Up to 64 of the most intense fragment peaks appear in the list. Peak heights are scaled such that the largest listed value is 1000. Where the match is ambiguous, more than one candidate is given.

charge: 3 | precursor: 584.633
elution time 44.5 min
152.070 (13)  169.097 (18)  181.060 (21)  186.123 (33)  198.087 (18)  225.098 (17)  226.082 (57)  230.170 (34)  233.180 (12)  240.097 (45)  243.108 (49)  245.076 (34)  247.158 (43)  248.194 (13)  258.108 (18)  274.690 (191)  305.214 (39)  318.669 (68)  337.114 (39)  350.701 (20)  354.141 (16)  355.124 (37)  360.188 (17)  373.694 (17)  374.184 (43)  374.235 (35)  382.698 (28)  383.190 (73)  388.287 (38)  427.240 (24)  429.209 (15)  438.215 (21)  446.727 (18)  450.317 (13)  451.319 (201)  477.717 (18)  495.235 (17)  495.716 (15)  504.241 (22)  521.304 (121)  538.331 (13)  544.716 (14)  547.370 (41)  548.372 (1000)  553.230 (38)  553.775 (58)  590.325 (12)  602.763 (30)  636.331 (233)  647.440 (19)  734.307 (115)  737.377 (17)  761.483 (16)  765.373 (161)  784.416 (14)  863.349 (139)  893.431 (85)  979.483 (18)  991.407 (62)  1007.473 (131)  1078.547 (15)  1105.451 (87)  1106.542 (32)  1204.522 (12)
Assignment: (tmtpro)-S(ph)FDEQNVPK(tmtpro)
Match confidence: near certain
Mods: a TMTpro tag on the N-terminus, phosphorylation on S1 and a TMTpro tag on K9; Theoretical neutral mass: 1750.8788 Da; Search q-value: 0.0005; Measured neutral mass: 1750.877 Da; Order not shown by the fragments: S1-D3
Fragment annotation: 548.372 y2 | 636.331 b3-98 | 451.319 y1 | 274.690 y2(2+) | 765.373 b4-98 | 863.349 b4 | 1007.473 b6-98 | 521.304 b2-98 | 734.307 b3 | 1105.451 b6 | 893.431 b5-98 | 991.407 b5 | 243.108 int. QN | 240.097 int. EQ-18 | 305.214 cleaved tag | 245.076 int. DE | 1106.542 b7-98 | 647.440 y3 | 258.108 int. EQ | 761.483 y4 | 1204.522 b7

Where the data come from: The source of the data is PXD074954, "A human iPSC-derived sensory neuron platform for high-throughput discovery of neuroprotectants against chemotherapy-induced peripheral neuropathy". Taxon: Homo sapiens. Sample details: run type: fraction series; extract: Fe-NTA phosphopeptide enrichment; fraction: 23. The digesting enzyme was trypsin. MS/MS on Orbitrap Ascend, fragmentation by HCD.